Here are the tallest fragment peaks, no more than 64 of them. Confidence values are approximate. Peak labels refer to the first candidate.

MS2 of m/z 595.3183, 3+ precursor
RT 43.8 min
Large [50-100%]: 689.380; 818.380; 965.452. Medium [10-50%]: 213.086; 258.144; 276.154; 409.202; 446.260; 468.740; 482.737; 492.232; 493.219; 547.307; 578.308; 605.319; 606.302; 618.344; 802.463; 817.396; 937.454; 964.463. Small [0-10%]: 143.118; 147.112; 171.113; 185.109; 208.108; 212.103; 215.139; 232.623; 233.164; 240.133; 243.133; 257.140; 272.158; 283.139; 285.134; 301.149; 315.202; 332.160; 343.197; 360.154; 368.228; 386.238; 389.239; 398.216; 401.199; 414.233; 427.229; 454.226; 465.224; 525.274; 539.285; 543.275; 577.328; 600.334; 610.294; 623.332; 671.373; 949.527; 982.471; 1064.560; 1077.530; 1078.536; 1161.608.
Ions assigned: 147.112 = y1 | 276.154 = y2 | 389.239 = y3 | 446.260 = y4 | 547.307 = y5 | 618.344 = y6 | 689.380 = y7 | 802.463 = y8 | 949.527 = y9 | 1064.560 = y10 | 1161.608 = y11 | 623.332 = b5 | 982.471 = b8 | 258.144 = y2-H2O | 600.334 = y6-H2O | 671.373 = y7-H2O | 208.108 = b2-H2O | 492.232 = b4-H2O | 493.219 = b4-NH3 | 605.319 = b5-H2O | 606.302 = b5-NH3 | 817.396 = b7-H2O | 818.380 = b7-NH3 | 409.202 = b7-H2O++ | 964.463 = b8-H2O | 965.452 = b8-NH3 | 482.737 = b8-H2O++ | 1078.536 = b9-NH3 | 143.118 = internal GI-CO | 171.113 = internal GI | 213.086 = internal PD | 215.139 = internal IE-CO | 243.133 = internal IE | 257.140 = internal FH-CO | 272.158 = internal TGI | 285.134 = internal FH | 301.149 = internal AATG | 343.197 = internal ATGI | 360.154 = internal PDF | 398.216 = internal FHL | 401.199 = internal TGIE
Proposed sequence: QPFHLPDFIAATGIEK, 99%
Elemental formula: C84H126N20O23
Monoisotopic mass: 1782.9305 Da
Backbone bonds with an ion: 11 of 15
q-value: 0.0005
Neutral mass: 1782.933 Da

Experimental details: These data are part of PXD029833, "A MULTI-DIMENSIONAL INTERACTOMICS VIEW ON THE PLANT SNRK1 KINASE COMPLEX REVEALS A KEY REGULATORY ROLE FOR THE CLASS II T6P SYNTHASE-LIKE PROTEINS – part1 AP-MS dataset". The sample originates from Arabidopsis thaliana. Peptides were produced with trypsin as the protease.